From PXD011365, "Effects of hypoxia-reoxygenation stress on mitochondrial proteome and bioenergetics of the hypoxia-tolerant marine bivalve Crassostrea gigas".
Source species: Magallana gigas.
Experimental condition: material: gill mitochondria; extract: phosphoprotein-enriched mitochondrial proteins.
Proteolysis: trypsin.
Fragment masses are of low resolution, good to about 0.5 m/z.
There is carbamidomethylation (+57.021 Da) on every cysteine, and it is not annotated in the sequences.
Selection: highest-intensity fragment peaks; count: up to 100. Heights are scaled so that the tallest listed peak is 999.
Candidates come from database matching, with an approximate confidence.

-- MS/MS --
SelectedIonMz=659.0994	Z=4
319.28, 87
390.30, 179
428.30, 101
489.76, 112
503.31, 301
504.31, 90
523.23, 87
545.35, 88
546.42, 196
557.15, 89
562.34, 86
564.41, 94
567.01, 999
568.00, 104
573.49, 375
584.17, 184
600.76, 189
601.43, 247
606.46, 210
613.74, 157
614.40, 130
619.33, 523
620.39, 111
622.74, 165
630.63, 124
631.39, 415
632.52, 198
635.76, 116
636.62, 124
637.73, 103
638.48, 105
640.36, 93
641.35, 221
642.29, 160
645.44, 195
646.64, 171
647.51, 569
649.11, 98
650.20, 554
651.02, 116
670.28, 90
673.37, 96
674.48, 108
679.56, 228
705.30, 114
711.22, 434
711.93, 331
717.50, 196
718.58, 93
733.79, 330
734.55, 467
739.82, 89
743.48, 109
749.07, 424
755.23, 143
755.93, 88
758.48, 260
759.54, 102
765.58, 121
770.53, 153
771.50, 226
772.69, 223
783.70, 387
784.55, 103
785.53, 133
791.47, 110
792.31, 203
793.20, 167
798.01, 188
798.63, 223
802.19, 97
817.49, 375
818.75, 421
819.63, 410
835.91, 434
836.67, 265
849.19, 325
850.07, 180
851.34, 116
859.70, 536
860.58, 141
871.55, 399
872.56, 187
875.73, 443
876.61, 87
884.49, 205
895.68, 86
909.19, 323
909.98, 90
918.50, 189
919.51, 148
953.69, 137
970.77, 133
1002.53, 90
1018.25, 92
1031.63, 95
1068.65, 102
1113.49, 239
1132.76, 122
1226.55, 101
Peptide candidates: {"KIEEVEGVLAVHEFHVWQLAGSR": "99%"}
Formula: C120H185N33O34; Precursor mass error: -2.9 ppm; Share of listed intensity explained: 32%; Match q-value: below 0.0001
Matched peaks: 319.28 y3 | 390.30 y4 | 503.31 y5 | 504.31 y5 isotope | 573.49 b15^3+ | 631.39 y6 | 632.52 y6 isotope | 711.22 b18^3+ | 717.50 b13^2+ | 733.79 y12^2+ | 749.07 b19^3+ | 783.70 y13^2+ | 785.53 b7 | 817.49 y7 | 818.75 y14^2+ | 835.91 y22^3+ | 859.70 b15^2+ | 875.73 y15^2+ | 884.49 b8 | 909.19 b16^2+ | 953.69 y17^2+ | 1018.25 y18^2+ | 1068.65 b10